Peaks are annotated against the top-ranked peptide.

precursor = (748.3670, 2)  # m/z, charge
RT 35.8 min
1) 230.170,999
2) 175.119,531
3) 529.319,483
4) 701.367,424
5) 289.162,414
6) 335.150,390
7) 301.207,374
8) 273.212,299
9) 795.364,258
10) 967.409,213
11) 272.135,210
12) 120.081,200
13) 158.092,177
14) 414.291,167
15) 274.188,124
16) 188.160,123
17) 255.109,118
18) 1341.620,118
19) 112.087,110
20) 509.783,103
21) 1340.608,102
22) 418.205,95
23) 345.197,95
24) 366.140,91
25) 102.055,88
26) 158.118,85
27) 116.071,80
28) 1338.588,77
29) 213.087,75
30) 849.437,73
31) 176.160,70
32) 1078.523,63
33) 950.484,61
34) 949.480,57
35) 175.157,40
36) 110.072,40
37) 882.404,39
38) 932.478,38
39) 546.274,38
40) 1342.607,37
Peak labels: 230.170 = cleaved tag, 175.119 = y(1), 529.319 = b(3), 701.367 = b(5), 289.162 = y(2), 301.207 = b(1), 273.212 = a(1), 795.364 = y(6), 967.409 = y(8), 272.135 = y(2)-17, 120.081 = imm F, 158.092 = y(1)-17, 414.291 = b(2), 112.087 = imm R-17, 418.205 = y(3), 102.055 = imm E, 1078.523 = b(8), 950.484 = b(7) iso1, 949.480 = b(7)
Rank 1: (tmt)-ALDGDFTEENR 0.99
Mods: a TMT 6/10/11-plex tag on the N-terminus
Molecular formula: C60[13C]4H99N16[15N]O24
Calculated mass: 1494.7153 Da
Precursor mass error: +2.7 ppm
Share of listed intensity explained: 73%
Bonds covered: 8 of 10
Protein: Talin-1 (Tln1, P26039)
Residues: 1545-1555
Order not fixed by the main ion series: G4-D5, F6-T7

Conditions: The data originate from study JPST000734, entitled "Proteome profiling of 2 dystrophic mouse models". Sample origin: Mus musculus. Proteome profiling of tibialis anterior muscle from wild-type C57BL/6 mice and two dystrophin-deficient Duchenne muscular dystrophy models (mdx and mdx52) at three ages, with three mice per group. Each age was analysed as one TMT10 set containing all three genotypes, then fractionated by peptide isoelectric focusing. Recorded for this sample: strain: C57BL/6 background; material: tibialis anterior muscle; health: mixed: healthy and Duchenne muscular dystrophy models; time: 80 weeks of age; multiplexed genotypes: wild type, mdx, mdx52 (3 mice each); fraction: IEF fraction 07. The peptides result from digestion with trypsin. How were the spectra acquired? On Q Exactive, using HCD.